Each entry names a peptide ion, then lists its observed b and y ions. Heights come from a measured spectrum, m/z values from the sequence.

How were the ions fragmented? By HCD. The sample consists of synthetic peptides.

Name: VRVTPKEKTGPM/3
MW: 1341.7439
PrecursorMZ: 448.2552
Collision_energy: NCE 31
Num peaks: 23
150.058 6 y1
228.650 12 b4(2+)
247.111 33 y2
256.177 9 b2
277.176 4 b5(2+)
304.133 8 y3
341.224 4 b6(2+)
355.245 8 b3
405.180 8 y4
405.745 10 b7(2+)
444.236 21 y8(2+)
456.293 100 b4
469.793 9 b8(2+)
494.760 3 y9(2+)
520.317 3 b9(2+)
533.275 16 y5
548.827 35 b10(2+)
597.354 2 b11(2+)
662.318 57 y6
681.441 6 b6
790.413 15 y7
810.483 3 b7
887.466 4 y8

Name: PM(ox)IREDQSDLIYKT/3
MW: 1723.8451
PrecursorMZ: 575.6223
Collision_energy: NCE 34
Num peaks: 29
120.066 3 y1
245.095 7 b2
248.160 16 y2
257.644 1 b4(2+)
322.165 1 b5(2+)
358.180 1 b3
379.679 11 b6(2+)
411.224 7 y3
443.708 7 b7(2+)
487.224 4 b8(2+)
514.281 2 b4
524.308 2 y4
544.737 100 b9(2+)
601.280 20 b10(2+)
637.392 1 y5
643.323 1 b5
657.822 2 b11(2+)
684.344 1 y11(2+)
740.886 2 y12(2+)
752.419 1 y6
758.350 5 b6
814.403 2 y13(2+)
839.451 1 y7
886.409 3 b7
967.509 1 y8
973.441 1 b8
1088.468 21 b9
1201.552 16 b10
1314.636 5 b11

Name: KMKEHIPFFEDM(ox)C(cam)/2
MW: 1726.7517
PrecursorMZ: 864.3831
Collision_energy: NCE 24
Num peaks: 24
179.048 10 y1
260.143 2 b2
326.084 24 y2
388.238 3 b3
441.111 10 y3
517.280 3 b4
570.153 4 y4
644.331 2 b10(2+)
654.339 9 b5
701.845 7 b11(2+)
717.222 9 y5
734.815 4 y11(2+)
767.423 100 b6
775.363 24 b12(2+)
800.336 7 y12(2+)
961.343 83 y7
1011.544 8 b8
1074.427 6 y8
1158.613 9 b9
1211.486 3 y9
1287.655 10 b10
1340.529 2 y10
1402.682 11 b11
1549.718 1 b12

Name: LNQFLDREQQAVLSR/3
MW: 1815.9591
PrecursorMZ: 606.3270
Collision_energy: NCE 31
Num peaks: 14
175.119 19 y1
228.134 29 b2
262.151 7 y2
356.193 11 b3
375.235 13 y3
474.303 14 y4
543.804 17 y9(2+)
545.341 17 y5
601.318 39 y10(2+)
657.860 58 y11(2+)
673.399 6 y6
731.394 100 y12(2+)
795.423 75 y13(2+)
852.445 37 y14(2+)

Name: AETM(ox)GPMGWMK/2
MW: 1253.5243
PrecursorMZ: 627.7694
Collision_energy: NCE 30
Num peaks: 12
147.113 38 y1
201.087 41 b2
278.153 21 y2
302.135 21 b3
464.233 8 y3
477.206 13 y8(2+)
521.254 22 y4
527.730 35 y9(2+)
749.347 26 y6
806.369 100 y7
953.404 27 y8
1054.452 32 y9

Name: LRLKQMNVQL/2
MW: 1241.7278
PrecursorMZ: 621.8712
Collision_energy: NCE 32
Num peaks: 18
132.102 10 y1
260.160 42 y2
270.192 33 b2
320.219 4 b5(2+)
359.229 9 y3
383.277 17 b3
385.739 15 b6(2+)
442.760 23 b7(2+)
492.295 83 b8(2+)
511.371 35 b4
556.324 52 b9(2+)
565.329 30 y9(2+)
604.312 22 y5
639.430 43 b5
770.471 40 b6
884.513 100 b7
983.582 92 b8
1111.641 9 b9

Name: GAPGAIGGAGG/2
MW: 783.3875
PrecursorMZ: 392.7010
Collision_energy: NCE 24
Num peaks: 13
129.066 25 b2
133.061 100 y2
204.098 23 y3
226.119 27 b3
283.140 12 b4
318.141 73 y5
354.177 45 b5
431.225 28 y6
467.261 36 b6
524.283 33 b7
581.304 25 b8
652.341 19 b9
656.336 17 y9

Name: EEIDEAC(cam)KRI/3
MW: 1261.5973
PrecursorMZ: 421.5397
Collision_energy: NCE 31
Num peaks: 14
132.102 2 y1
259.092 3 b2
288.203 11 y2
288.668 8 y4(2+)
324.187 21 y5(2+)
388.708 22 y6(2+)
416.298 15 y3
446.221 100 y7(2+)
502.763 32 y8(2+)
567.285 2 y9(2+)
576.329 37 y4
647.366 48 y5
776.408 17 y6
891.435 35 y7

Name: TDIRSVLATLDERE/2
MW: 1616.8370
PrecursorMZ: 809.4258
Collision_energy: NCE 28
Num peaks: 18
148.060 1 y1
304.162 2 y2
433.204 20 y3
486.267 1 b4
548.231 1 y4
644.846 1 y11(2+)
672.367 1 b6
701.388 100 y12(2+)
735.899 2 b13(2+)
785.452 1 b7
833.400 1 y7
856.489 1 b8
946.484 1 y8
1045.552 1 y9
1070.620 1 b10
1132.584 1 y10
1185.647 11 b11
1314.690 1 b12

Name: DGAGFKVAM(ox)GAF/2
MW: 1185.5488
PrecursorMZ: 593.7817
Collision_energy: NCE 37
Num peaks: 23
166.086 100 y1
173.056 79 b2
237.123 12 y2
244.093 29 b3
294.145 2 y3
301.114 18 b4
373.695 2 b8(2+)
441.180 2 y4
443.728 6 y8(2+)
447.213 3 b9(2+)
448.183 14 b5
475.724 1 b10(2+)
512.217 2 y5
576.278 6 b6
611.286 1 y6
675.346 15 b7
739.381 5 y7
746.383 18 b8
886.449 9 y8
893.419 2 b9
943.471 3 y9
950.440 10 b10
1021.477 1 b11

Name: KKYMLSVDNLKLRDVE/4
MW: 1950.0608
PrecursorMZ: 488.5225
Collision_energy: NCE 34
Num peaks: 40
129.102 43 b2(2+)
148.060 20 y1
210.634 1 b3(2+)
247.129 5 y2
251.144 1 b6(3+)
257.197 8 b2
276.154 1 b4(2+)
316.174 1 y5(2+)
332.696 3 b5(2+)
376.212 2 b6(2+)
380.222 6 y6(2+)
400.891 1 y10(3+)
420.261 6 b3
425.746 1 b7(2+)
429.902 2 y11(3+)
436.764 6 y7(2+)
483.260 4 b8(2+)
493.785 23 y8(2+)
518.257 18 y4
540.281 2 b9(2+)
551.299 68 y9(2+)
551.301 68 b4
568.987 2 b14(3+)
596.823 1 b10(2+)
600.833 37 y10(2+)
608.329 2 y15(3+)
631.341 44 y5
644.349 100 y11(2+)
664.385 3 b5
700.891 17 y12(2+)
751.417 3 b6
759.436 31 y6
766.411 2 y13(2+)
847.943 1 y14(2+)
850.486 1 b7
872.520 8 y7
965.512 1 b8
986.563 6 y8
1079.555 1 b9
1101.590 8 y9